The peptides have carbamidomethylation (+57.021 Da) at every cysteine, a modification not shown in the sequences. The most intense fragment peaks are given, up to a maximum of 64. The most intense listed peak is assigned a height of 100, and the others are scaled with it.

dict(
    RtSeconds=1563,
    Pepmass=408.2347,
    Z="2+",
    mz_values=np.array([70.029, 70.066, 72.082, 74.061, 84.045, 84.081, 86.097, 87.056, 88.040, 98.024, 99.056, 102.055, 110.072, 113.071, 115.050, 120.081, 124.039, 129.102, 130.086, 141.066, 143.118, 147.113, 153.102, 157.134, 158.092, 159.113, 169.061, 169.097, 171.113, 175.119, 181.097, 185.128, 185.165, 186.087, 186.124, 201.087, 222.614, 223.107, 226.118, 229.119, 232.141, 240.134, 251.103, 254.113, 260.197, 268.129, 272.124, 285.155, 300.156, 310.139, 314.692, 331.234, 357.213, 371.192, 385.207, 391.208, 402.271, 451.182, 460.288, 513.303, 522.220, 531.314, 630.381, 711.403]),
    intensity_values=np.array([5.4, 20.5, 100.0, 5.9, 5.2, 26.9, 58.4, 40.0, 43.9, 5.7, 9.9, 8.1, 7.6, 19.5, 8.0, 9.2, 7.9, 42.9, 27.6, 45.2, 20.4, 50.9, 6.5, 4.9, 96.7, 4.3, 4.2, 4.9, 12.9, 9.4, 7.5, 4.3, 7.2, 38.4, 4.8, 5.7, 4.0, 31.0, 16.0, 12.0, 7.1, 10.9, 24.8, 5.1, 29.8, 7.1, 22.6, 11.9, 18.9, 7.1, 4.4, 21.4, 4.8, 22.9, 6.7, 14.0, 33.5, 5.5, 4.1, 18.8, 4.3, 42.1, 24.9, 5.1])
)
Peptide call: NAVEAAIK - 99%
Modified residues: none
Chemical formula: C35H62N10O12
Calculated mass: 814.4549 Da
Mass error: -0.0 ppm
Intensity explained: 69%
Cleavages seen: 6 of 7
Measured neutral mass: 814.455 Da
Peak labels:
ion	m/z
V immonium	72.082
a2	158.092
L/I immonium	86.097
y1	147.113
y1-H2O	129.102
y5	531.314
a1	87.056
b2	186.087
y4	402.271
y2	260.197
y1-NH3	130.086
K-NH3 immonium	84.081
y6	630.381
internal-AVEA	371.192
internal-EAA	272.124
y3	331.234
internal-AV-CO	143.118
internal-AVE	300.156
y5-H2O	513.303
internal-AV	171.113
internal-VE	229.119
b3	285.155
E immonium	102.055
b3-NH3	268.129
internal-EAAI	385.207
internal-EA	201.087
E-H2O immonium	84.045
internal-EAA-H2O	254.113
internal-AI-CO	157.134
internal-AI	185.128
b2-NH3	169.061

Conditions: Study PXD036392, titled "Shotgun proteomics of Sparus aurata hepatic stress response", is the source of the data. The analysed material came from Sparus aurata. Sample details: material: liver; trial: net handling; time: 45 days. Proteins were proteolysed with trypsin. MS instrument: Q Exactive.